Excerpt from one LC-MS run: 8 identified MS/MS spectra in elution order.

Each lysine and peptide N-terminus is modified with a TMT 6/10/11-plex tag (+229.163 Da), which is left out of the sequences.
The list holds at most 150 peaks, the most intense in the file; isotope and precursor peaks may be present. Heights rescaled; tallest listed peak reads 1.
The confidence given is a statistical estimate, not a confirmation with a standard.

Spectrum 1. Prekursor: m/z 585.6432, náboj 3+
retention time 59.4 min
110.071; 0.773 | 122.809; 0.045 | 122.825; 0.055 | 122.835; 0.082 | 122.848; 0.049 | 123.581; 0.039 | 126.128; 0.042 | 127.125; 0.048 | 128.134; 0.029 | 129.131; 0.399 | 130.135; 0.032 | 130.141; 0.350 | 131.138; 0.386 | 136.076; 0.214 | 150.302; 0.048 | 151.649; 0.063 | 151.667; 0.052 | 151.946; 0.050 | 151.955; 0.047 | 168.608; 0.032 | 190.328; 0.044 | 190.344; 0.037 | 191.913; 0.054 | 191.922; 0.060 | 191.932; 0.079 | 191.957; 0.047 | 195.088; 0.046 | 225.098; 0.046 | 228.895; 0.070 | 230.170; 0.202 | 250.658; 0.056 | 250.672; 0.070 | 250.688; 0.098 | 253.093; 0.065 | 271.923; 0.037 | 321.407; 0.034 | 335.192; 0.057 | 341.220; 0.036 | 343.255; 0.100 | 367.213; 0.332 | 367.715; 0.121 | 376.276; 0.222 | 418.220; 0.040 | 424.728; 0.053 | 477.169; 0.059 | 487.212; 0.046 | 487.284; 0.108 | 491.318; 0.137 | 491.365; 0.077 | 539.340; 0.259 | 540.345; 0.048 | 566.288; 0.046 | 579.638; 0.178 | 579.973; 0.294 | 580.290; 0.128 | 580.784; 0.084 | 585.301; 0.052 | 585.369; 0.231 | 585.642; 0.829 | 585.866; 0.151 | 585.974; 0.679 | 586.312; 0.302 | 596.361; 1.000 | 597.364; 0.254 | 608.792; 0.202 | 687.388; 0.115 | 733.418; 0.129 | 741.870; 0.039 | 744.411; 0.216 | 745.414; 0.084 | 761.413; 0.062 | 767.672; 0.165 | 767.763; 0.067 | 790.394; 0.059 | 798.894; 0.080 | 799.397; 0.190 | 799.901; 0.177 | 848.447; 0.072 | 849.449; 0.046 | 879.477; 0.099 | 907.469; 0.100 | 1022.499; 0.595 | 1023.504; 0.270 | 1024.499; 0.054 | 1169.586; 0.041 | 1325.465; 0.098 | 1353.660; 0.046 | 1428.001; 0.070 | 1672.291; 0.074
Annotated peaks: 376.276 = y1 +K | 539.340 = y2 +Y | 596.361 = y3 +G | 733.418 = y4 +H | 367.213 = y4^2 | 848.447 = y5 +D | 424.728 = y5^2 | 1169.586 = y8 +TGY | 343.255 = b1 +L | 687.388 = b4 +NET | 744.411 = b5 +G | 907.469 = b6 +Y | 1022.499 = b7 +D | 608.792 = b9^2 +HG | 879.477 = a6 | 579.638 = precursor-18^3 | 579.973 = precursor-17^3 | 585.642 = precursor^3 | 195.088 = internal HG | 225.098 = internal DH-28 | 253.093 = internal DH | 110.071 = imm(H) | 136.076 = imm(Y) | 230.170 = cleaved tag | 126.128 = tag reporter | 127.125 = tag reporter | 128.134 = tag reporter | 129.131 = tag reporter | 130.135 = tag reporter | 130.141 = tag reporter | 131.138 = tag reporter | 367.715 = y4^2 iso1 | 540.345 = y2 iso1 | 585.974 = precursor^3 iso1 | 586.312 = precursor^3 iso2 | 597.364 = y3 iso1 | 745.414 = b5 iso1 | 849.449 = y5 iso1 | 1023.504 = b7 iso1 | 1024.499 = b7 iso2
Suggested sequence: LNETGYDHGYK
Probability correct: 0.99

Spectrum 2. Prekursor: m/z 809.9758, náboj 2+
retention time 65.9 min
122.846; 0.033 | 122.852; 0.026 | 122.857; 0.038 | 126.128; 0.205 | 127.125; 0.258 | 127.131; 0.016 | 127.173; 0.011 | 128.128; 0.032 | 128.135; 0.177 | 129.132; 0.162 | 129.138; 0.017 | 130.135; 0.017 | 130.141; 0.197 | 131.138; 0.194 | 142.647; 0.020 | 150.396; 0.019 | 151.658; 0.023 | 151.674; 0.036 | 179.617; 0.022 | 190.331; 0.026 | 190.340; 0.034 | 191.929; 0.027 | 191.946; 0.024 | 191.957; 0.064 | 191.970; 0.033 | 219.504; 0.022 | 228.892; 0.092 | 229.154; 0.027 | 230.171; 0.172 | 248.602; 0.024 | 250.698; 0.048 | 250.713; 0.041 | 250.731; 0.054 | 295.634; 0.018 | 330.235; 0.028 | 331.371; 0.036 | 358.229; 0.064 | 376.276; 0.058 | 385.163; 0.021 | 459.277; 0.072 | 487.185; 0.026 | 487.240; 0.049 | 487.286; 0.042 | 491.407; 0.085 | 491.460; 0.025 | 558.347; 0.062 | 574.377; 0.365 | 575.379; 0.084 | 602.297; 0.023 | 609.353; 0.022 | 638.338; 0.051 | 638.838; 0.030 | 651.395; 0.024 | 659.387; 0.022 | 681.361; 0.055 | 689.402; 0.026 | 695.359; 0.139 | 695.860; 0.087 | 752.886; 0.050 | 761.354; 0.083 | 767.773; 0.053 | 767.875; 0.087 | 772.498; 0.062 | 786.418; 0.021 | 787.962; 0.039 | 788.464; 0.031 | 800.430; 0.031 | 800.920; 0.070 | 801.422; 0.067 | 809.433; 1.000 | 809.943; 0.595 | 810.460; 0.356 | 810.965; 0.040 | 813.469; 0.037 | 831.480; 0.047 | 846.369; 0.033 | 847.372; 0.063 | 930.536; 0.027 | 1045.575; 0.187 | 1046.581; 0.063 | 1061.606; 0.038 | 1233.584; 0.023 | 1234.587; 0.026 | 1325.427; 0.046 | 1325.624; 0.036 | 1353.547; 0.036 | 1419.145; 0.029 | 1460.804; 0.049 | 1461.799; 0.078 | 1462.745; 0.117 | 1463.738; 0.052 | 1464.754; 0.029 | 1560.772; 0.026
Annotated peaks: 376.276 = y1 +K | 574.377 = y3 +PT | 689.402 = y4 +D | 1061.606 = y8 | 358.229 = b1 +Q | 459.277 = b2 +T | 558.347 = b3 +V | 659.387 = b4 +T | 831.480 = b6 +TA | 1045.575 = b8 +VD | 813.469 = b6-18 | 330.235 = a1 | 230.171 = cleaved tag | 126.128 = tag reporter | 127.125 = tag reporter | 127.131 = tag reporter | 128.128 = tag reporter | 128.135 = tag reporter | 129.132 = tag reporter | 129.138 = tag reporter | 130.135 = tag reporter | 130.141 = tag reporter | 131.138 = tag reporter | 575.379 = y3 iso1 | 1046.581 = b8 iso1
Suggested sequence: QTVTTAVDPTK
Probability correct: 0.99

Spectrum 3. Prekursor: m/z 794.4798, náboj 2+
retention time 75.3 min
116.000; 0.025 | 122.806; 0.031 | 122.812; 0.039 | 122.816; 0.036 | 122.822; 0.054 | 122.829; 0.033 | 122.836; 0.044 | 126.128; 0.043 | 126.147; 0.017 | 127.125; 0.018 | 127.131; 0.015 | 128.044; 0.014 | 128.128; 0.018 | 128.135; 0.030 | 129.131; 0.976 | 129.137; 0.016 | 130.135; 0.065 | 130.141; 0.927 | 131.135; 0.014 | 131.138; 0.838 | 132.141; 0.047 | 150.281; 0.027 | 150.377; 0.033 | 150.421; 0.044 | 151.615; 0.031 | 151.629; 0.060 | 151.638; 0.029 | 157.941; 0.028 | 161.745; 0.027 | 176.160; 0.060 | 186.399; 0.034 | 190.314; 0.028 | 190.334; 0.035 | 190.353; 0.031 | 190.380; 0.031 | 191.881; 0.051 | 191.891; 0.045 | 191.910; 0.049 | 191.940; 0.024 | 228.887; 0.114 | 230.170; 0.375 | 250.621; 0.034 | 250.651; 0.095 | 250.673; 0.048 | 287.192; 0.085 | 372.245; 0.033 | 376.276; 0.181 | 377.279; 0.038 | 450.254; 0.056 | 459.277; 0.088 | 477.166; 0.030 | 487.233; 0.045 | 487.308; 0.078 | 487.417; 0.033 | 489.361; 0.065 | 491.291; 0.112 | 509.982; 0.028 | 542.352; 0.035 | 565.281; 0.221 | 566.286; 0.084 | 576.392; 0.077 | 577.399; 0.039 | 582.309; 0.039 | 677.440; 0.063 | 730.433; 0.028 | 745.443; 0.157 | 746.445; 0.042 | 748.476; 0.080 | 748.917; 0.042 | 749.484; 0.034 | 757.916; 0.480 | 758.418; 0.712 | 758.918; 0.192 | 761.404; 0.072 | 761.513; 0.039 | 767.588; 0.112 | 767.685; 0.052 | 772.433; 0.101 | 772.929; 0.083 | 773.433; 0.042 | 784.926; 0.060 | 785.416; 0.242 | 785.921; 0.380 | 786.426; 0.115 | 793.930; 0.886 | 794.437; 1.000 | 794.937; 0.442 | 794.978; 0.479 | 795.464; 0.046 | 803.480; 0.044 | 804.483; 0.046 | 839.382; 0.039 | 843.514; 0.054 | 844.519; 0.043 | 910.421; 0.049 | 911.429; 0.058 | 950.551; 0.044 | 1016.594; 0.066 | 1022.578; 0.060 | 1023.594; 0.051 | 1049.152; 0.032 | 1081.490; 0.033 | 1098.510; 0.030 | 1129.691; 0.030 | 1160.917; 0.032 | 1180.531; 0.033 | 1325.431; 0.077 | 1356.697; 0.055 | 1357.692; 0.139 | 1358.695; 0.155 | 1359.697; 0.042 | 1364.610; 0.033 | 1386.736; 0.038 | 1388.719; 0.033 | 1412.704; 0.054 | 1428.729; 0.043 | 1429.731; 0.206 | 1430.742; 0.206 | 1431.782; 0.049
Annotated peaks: 376.276 = y1 +K | 745.443 = y5 | 1016.594 = y8 +GTL | 1129.691 = y9 +I | 287.192 = b1 +G | 459.277 = b3 +TA | 730.433 = b6 +IGT | 843.514 = b7 +L | 230.170 = cleaved tag | 126.128 = tag reporter | 127.125 = tag reporter | 127.131 = tag reporter | 128.128 = tag reporter | 128.135 = tag reporter | 129.131 = tag reporter | 129.137 = tag reporter | 130.135 = tag reporter | 130.141 = tag reporter | 131.135 = tag reporter | 131.138 = tag reporter | 132.141 = tag reporter iso1 | 377.279 = y1 iso1 | 746.445 = y5 iso1 | 844.519 = b7 iso1
Suggested sequence: GTAIGTLPASNK
Probability correct: 0.90

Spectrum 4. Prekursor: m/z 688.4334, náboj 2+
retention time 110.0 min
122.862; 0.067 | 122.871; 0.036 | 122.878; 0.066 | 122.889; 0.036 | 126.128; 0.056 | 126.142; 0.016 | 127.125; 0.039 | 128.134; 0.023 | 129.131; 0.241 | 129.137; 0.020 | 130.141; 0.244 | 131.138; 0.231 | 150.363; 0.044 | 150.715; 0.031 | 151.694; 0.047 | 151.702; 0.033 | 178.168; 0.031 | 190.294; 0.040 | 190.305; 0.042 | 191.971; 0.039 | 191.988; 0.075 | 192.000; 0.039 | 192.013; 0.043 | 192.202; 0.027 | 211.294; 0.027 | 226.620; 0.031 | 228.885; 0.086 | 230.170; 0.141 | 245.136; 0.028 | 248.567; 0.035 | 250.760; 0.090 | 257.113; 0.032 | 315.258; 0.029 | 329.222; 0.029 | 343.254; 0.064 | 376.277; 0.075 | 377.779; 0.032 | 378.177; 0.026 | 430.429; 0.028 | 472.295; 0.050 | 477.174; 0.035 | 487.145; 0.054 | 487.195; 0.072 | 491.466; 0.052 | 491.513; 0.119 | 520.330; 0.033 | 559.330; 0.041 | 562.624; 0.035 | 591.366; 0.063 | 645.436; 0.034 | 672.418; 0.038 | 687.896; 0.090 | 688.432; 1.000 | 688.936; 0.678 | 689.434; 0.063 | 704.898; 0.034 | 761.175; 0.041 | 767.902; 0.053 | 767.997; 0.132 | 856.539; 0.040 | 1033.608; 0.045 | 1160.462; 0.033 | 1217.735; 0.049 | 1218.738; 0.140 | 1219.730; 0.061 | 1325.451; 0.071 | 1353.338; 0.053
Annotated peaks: 376.277 = y1 +K | 520.330 = y3 +SG | 591.366 = y4 +A | 1033.608 = y8 | 343.254 = b1 +I | 472.295 = b2 +E | 559.330 = b3 +S | 672.418 = b4 +I | 856.539 = b6 +IA | 315.258 = a1 | 688.432 = precursor^2 | 230.170 = cleaved tag | 126.128 = tag reporter | 127.125 = tag reporter | 128.134 = tag reporter | 129.131 = tag reporter | 129.137 = tag reporter | 130.141 = tag reporter | 131.138 = tag reporter | 688.936 = precursor^2 iso1 | 689.434 = precursor^2 iso2
Suggested sequence: IESIIASGK
Probability correct: 0.99

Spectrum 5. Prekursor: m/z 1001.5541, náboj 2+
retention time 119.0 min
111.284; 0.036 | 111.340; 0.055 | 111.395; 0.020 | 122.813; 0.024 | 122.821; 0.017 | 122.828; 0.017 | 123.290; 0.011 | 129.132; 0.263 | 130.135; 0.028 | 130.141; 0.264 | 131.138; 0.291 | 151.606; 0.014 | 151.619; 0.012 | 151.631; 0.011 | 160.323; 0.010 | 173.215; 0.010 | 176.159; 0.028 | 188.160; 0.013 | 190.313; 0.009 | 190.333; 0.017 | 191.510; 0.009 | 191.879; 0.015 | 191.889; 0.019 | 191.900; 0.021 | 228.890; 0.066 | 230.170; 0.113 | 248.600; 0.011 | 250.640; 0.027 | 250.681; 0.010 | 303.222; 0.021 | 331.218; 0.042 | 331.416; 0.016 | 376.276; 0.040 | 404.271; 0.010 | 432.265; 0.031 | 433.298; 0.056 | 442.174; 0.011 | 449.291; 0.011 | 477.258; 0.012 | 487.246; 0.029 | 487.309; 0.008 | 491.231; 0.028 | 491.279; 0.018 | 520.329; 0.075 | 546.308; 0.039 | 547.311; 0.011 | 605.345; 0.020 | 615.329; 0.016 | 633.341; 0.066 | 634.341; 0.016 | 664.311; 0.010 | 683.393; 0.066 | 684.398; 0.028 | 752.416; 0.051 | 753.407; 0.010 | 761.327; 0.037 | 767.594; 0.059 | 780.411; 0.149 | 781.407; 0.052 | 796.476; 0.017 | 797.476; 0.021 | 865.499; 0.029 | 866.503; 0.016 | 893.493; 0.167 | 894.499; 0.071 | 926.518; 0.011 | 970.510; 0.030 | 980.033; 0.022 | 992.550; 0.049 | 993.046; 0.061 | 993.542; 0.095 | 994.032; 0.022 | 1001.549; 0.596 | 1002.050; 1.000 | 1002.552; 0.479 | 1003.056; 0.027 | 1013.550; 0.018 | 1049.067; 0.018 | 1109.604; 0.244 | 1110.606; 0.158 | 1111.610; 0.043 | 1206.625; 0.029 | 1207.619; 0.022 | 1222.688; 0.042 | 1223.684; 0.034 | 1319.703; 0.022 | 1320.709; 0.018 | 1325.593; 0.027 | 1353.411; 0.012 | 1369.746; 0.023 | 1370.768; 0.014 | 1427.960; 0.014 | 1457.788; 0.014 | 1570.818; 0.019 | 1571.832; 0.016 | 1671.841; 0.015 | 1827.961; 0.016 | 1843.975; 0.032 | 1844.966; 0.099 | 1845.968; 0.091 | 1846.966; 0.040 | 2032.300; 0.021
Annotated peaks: 376.276 = y1 +K | 433.298 = y2 +G | 520.329 = y3 +S | 683.393 = y4 +Y | 796.476 = y5 +I | 1109.604 = y8 +PSE | 1222.688 = y9 +L | 1369.746 = y10 +F | 1570.818 = y12 +NS | 331.218 = b1 +T | 432.265 = b2 +T | 546.308 = b3 +N | 633.341 = b4 +S | 780.411 = b5 +F | 893.493 = b6 +L | 1206.625 = b9 +PSE | 1319.703 = b10 +I | 615.329 = b4-18 | 303.222 = a1 | 404.271 = a2 | 605.345 = a4 | 752.416 = a5 | 865.499 = a6 | 992.550 = precursor-18^2 | 1001.549 = precursor^2 | 230.170 = cleaved tag | 129.132 = tag reporter | 130.135 = tag reporter | 130.141 = tag reporter | 131.138 = tag reporter | 547.311 = b3 iso1 | 634.341 = b4 iso1 | 684.398 = y4 iso1 | 781.407 = b5 iso1 | 866.503 = a6 iso1 | 894.499 = b6 iso1 | 993.046 = precursor-18^2 iso1 | 993.542 = precursor-18^2 iso2 | 1002.050 = precursor^2 iso1 | 1002.552 = precursor^2 iso2 | 1003.056 = precursor^2 iso3 | 1110.606 = y8 iso1 | 1111.610 = y8 iso2 | 1207.619 = b9 iso1 | 1223.684 = y9 iso1 | 1320.709 = b10 iso1 | 1571.832 = y12 iso1
Suggested sequence: TTNSFLPSEIYSGK
Probability correct: 0.99

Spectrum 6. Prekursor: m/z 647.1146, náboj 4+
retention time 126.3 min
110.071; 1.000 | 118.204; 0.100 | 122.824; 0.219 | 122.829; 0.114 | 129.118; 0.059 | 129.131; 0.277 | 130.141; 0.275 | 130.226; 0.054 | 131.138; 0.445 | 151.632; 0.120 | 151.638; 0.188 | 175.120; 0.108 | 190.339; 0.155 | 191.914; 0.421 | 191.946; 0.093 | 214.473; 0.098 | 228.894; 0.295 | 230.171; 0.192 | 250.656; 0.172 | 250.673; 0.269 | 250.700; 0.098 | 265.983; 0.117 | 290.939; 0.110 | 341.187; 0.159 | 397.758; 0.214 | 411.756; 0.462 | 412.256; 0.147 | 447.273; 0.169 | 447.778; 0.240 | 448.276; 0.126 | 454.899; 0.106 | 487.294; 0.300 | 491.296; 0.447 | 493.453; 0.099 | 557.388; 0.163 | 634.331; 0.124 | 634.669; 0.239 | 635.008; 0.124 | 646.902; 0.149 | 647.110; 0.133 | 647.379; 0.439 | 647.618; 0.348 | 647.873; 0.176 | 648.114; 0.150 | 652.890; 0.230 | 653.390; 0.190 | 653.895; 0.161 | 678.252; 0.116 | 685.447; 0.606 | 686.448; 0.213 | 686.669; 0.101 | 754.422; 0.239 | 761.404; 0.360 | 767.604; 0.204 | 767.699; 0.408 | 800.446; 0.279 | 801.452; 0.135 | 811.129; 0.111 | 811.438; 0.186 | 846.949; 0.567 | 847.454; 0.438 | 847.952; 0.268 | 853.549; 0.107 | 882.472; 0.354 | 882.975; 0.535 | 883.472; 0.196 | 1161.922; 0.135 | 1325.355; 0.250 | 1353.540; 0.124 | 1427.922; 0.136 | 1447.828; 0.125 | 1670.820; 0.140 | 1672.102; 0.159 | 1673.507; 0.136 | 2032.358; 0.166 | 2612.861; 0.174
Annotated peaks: 175.120 = y1 +R | 800.446 = y8 | 652.890 = y10^2 +FK | 811.438 = y13^2 +DSD | 846.949 = y14^2 +A | 882.472 = y15^2 +A | 634.331 = y16^3 +H | 557.388 = b3 +LLT | 685.447 = b4 +Q | 411.756 = b5^2 +H | 447.273 = b6^2 +A | 647.110 = precursor^4 | 110.071 = imm(H) | 230.171 = cleaved tag | 129.131 = tag reporter | 130.141 = tag reporter | 131.138 = tag reporter | 412.256 = b5^2 iso1 | 634.669 = y16^3 iso1 | 635.008 = y16^3 iso2 | 653.390 = y10^2 iso1 | 653.895 = y10^2 iso2 | 686.448 = b4 iso1 | 801.452 = y8 iso1 | 847.454 = y14^2 iso1 | 847.952 = y14^2 iso2 | 882.975 = y15^2 iso1 | 883.472 = y15^2 iso2
Suggested sequence: LLTQHAADSDFKPVMGALGR
Probability correct: 0.90

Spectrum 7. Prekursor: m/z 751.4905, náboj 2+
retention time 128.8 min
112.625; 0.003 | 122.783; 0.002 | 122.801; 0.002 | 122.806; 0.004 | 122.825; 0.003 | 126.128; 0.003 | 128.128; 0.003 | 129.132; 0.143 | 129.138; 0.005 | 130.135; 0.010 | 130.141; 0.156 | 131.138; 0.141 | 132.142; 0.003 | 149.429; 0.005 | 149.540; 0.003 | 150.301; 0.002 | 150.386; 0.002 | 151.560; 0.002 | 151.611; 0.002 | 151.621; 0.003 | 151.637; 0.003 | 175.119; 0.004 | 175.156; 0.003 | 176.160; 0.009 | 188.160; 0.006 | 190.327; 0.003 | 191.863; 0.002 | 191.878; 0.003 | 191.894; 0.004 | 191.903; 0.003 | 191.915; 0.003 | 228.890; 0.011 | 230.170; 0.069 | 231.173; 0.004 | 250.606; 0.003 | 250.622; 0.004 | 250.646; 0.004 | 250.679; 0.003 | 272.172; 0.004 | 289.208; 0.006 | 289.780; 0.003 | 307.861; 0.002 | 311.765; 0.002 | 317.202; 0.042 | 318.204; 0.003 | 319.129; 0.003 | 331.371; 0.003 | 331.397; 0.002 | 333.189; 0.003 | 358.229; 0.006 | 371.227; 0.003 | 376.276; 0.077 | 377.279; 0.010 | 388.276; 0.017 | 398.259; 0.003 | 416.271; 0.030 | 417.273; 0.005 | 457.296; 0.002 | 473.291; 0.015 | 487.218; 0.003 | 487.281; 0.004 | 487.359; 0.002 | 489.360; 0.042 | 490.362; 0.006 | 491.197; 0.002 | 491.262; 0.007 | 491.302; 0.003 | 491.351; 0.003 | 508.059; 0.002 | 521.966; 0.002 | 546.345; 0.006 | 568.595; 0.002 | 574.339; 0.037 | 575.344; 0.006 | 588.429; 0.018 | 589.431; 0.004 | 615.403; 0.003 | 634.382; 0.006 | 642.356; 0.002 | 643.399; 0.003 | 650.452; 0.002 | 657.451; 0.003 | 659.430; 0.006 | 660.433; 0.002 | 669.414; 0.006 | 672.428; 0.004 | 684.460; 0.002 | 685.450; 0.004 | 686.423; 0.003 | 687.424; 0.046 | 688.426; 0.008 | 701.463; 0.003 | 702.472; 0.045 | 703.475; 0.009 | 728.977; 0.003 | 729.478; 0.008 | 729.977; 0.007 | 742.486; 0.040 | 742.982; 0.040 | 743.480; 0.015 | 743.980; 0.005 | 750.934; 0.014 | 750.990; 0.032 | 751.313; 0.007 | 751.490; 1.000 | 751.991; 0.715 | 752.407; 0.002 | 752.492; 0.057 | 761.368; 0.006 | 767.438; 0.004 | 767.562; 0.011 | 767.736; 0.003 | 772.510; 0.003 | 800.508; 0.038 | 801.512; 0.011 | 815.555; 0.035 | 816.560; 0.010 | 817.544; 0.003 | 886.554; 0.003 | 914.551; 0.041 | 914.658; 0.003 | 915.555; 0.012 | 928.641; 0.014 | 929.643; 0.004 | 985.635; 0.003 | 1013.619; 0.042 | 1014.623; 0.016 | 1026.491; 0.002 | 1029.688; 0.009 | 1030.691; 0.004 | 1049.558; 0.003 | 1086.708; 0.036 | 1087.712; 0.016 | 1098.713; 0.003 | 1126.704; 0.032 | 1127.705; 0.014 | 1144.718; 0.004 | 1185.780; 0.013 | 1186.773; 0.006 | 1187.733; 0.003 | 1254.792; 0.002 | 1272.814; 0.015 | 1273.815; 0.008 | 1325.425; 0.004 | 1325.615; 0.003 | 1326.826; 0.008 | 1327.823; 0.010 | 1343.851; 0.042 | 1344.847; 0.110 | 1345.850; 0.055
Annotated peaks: 376.276 = y1 +K | 489.360 = y2 +I | 588.429 = y3 +V | 702.472 = y4 +N | 815.555 = y5 +I | 928.641 = y6 +L | 1029.688 = y7 +T | 1086.708 = y8 +G | 1185.780 = y9 +V | 317.202 = b1 +S | 416.271 = b2 +V | 473.291 = b3 +G | 574.339 = b4 +T | 687.424 = b5 +L | 800.508 = b6 +I | 914.551 = b7 +N | 1013.619 = b8 +V | 1126.704 = b9 +I | 684.460 = y4-18 | 685.450 = y4-17 | 398.259 = b2-18 | 669.414 = b5-18 | 289.208 = a1 | 388.276 = a2 | 546.345 = a4 | 659.430 = a5 | 772.510 = a6 | 886.554 = a7 | 1098.713 = a9 | 742.486 = precursor-18^2 | 742.982 = precursor-17^2 | 751.490 = precursor^2 | 371.227 = internal VGTL | 230.170 = cleaved tag | 126.128 = tag reporter | 128.128 = tag reporter | 129.132 = tag reporter | 129.138 = tag reporter | 130.135 = tag reporter | 130.141 = tag reporter | 131.138 = tag reporter | 132.142 = tag reporter iso1 | 231.173 = cleaved tag iso1 | 318.204 = b1 iso1 | 377.279 = y1 iso1 | 417.273 = b2 iso1 | 490.362 = y2 iso1 | 575.344 = b4 iso1 | 589.431 = y3 iso1 | 660.433 = a5 iso1 | 688.426 = b5 iso1 | 703.475 = y4 iso1 | 743.480 = precursor-17^2 iso1 | 743.980 = precursor-17^2 iso2 | 751.991 = precursor^2 iso1 | 752.492 = precursor^2 iso2 | 801.512 = b6 iso1 | 816.560 = y5 iso1 | 915.555 = b7 iso1 | 929.643 = y6 iso1 | 1014.623 = b8 iso1 | 1030.691 = y7 iso1 | 1087.712 = y8 iso1 | 1127.705 = b9 iso1
Suggested sequence: SVGTLINVIK
Probability correct: 0.99

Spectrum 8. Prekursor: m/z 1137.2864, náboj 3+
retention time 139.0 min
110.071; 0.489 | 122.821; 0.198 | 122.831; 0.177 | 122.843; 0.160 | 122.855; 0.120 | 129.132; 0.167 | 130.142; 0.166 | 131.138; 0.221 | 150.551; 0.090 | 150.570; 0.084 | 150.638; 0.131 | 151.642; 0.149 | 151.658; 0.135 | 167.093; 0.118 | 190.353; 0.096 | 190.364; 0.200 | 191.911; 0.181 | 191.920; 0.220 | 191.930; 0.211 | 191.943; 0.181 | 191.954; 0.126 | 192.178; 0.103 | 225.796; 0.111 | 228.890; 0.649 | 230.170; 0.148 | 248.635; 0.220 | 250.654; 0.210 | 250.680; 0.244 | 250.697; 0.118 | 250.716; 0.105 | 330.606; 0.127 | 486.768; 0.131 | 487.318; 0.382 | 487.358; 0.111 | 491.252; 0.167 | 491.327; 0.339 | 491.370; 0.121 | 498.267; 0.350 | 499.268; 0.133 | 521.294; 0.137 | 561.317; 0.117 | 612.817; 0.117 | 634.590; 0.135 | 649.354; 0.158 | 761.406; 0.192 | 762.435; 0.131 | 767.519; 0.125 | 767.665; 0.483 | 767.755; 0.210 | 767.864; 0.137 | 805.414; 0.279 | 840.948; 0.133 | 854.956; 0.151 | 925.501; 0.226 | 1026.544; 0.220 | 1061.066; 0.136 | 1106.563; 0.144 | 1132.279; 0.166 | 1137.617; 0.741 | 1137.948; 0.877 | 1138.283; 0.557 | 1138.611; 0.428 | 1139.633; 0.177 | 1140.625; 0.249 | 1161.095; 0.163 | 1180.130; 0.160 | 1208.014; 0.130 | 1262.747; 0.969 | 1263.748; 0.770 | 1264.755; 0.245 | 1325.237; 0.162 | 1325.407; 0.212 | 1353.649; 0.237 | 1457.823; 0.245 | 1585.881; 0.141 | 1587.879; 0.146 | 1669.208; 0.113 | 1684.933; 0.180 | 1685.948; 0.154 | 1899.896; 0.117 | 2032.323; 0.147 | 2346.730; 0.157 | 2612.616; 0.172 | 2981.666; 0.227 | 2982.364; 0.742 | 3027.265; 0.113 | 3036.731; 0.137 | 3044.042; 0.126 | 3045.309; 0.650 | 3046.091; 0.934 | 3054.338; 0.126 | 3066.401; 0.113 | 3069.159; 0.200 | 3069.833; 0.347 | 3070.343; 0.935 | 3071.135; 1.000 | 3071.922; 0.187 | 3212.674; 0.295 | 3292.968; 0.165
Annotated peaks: 498.267 = y4 | 1262.747 = y11 | 1585.881 = y14 +EGH | 1684.933 = y15 +V | 521.294 = b2 +YQ | 649.354 = b3 +Q | 762.435 = b4 +L | 925.501 = b5 +Y | 1026.544 = b6 +T | 1139.633 = b7 +I | 110.071 = imm(H) | 230.170 = cleaved tag | 129.132 = tag reporter | 130.142 = tag reporter | 131.138 = tag reporter | 499.268 = y4 iso1 | 1263.748 = y11 iso1 | 1264.755 = y11 iso2 | 1685.948 = y15 iso1
Suggested sequence: YQQLYTINSANTVVEGHPLTILNLPPER
Probability correct: 0.90

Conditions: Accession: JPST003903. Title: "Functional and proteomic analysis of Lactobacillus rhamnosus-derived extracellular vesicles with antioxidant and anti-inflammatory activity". Sample: Lacticaseibacillus rhamnosus. Sample details: strain: BS-Pro-8 (KCTC 15876BP); material: bacterial vesicles (extracellular vesicles and cell-derived vesicles, pooled); method: TMT 6-plex, nano-LC C18, Orbitrap Exploris 480; tmt channels: extracellular vesicles and cell-derived vesicles. Protease for the digest: trypsin. The spectra were recorded with HCD fragmentation.